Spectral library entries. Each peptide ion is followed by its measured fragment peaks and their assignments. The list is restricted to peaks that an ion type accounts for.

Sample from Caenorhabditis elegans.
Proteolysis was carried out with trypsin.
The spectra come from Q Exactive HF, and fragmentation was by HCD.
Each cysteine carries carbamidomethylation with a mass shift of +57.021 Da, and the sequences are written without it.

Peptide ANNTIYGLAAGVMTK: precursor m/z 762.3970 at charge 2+
129.102 9 y1-H2O+
136.076 12 imm Y
143.117 10 internal GL-CO
147.112 10 y1+
171.113 8 internal GL
186.087 29 b2+
229.093 7 internal NN
379.202 14 y3+
383.169 50 b4-H2O+
401.177 10 b4+
478.269 8 y4+
535.287 11 y5+
606.323 12 y6+
847.467 39 y9+
993.494 12 y10-NH3+
1010.540 100 y10+
1123.614 38 y11+
Confidence: 99%

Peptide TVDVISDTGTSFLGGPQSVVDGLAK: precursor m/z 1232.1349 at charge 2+
173.129 8 a2+
187.108 6 internal SV
201.124 21 b2+
215.103 5 internal VD
218.150 19 y2+
298.142 5 b3-H2O+
316.151 84 b3+
328.187 14 internal DVI
387.224 34 a4+
388.259 30 y4+
397.210 9 b4-H2O+
415.218 75 b4+
500.306 6 a5+
503.282 31 y5+
510.297 7 b5-H2O+
528.301 22 b5+
602.351 36 y6+
701.420 5 y7+
788.454 18 y8+
813.392 5 b8-H2O+
831.405 6 b8+
1013.559 21 y10+
1070.589 35 y11+
1127.607 100 y12+
1240.683 35 y13+
1387.762 33 y14+
1474.789 30 y15+
1575.834 7 y16+
1632.855 25 y17+
1733.890 18 y18+
1918.955 7 y20-NH3+
1935.966 37 y20+
Confidence: 99%